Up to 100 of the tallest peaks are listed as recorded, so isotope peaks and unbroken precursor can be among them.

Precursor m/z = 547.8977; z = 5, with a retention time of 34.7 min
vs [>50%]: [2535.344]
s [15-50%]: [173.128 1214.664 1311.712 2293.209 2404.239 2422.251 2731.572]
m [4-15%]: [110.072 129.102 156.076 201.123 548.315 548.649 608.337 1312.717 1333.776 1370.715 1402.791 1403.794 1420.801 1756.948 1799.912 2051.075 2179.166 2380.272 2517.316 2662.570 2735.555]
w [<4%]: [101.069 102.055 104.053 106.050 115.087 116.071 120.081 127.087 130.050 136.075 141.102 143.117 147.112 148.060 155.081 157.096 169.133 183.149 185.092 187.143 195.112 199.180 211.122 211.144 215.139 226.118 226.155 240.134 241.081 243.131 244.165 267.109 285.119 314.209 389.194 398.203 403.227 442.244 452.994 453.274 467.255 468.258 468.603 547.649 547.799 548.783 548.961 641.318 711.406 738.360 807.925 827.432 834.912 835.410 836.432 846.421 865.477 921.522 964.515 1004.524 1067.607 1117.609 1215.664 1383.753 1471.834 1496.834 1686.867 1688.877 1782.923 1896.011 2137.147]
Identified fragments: imm(Q) (101.07), imm(E) (102.06), imm(H) (110.07), y1 (156.08), a2 (173.13), int PL-CO (183.15), b2 (201.12), int PL (211.14), int IE-CO (215.14), int KP (226.16), int IE (243.13), y2-H2O (267.11), y2 (285.12), b3 (314.21), y3 (398.20), y5 (608.34), y17 (2051.08), y18 (2179.17), y19 (2293.21), y20-H2O (2404.24), y20 (2422.25), y21-H2O (2517.32), y21 (2535.34)
Suggested sequence: SLIENKIESHRHELQGQKPLLEH
Chance of being right: 0.90
Formula: C119H195N37O37
Theoretical neutral mass: 2734.4515 Da
Bond coverage: 9 of 22
From protein: Protein FAM114A2 (FAM114A2, Q9NRY5)
Position in protein: 483-505

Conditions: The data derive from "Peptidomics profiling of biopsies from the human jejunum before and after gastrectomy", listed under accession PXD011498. Species of origin: Homo sapiens. Experimental condition: material: jejunum biopsy tissue; extract: peptides, guanidine HCl homogenate, acetonitrile precipitation, HLB solid phase extraction, reduced and alkylated. Proteolytic digestion was not part of the sample preparation. Instrument used: Q Exactive.